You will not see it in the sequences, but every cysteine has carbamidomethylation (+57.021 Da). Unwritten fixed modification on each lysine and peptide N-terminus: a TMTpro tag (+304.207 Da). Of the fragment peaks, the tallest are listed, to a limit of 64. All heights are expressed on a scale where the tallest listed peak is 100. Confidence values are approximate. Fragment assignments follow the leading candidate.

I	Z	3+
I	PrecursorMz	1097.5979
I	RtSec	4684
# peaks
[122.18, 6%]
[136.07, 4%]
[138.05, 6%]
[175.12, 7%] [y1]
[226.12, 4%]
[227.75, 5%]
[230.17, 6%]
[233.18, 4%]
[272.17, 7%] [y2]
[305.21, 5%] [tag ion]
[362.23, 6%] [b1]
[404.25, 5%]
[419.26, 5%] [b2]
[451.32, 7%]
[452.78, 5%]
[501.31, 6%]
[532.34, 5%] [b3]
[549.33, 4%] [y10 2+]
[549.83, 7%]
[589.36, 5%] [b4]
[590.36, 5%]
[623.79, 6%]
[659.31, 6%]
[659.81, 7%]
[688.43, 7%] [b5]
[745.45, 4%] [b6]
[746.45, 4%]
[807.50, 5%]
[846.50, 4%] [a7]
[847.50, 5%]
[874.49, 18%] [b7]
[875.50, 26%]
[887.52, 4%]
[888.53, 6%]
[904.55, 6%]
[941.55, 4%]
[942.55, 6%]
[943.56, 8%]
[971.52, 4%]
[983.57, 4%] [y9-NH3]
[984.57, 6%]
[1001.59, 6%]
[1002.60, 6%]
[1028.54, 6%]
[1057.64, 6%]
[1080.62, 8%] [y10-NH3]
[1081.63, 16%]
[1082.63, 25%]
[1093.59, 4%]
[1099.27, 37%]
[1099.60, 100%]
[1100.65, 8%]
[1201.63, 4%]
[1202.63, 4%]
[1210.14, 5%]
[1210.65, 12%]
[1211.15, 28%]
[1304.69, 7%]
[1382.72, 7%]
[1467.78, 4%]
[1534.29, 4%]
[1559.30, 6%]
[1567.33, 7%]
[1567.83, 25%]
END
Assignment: GGLGVGEPGPLGGGGSGGPQMGLPPPPPALRPR (probable)
PTMs: only the fixed ones | Monoisotopic mass: 3289.7678 Da | Error: +1.2 ppm | Bond coverage: 10 of 32 | Source protein: PDZ domain-containing protein GIPC1 (GIPC1, O14908) | Taxon: Homo sapiens

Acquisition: The biological source of the sample is Homo sapiens. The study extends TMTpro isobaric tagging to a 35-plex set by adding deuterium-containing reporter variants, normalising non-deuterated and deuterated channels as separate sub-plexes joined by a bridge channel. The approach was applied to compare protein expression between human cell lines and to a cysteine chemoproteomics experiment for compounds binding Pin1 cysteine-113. The enzyme used for digestion was trypsin. Fragmentation: HCD.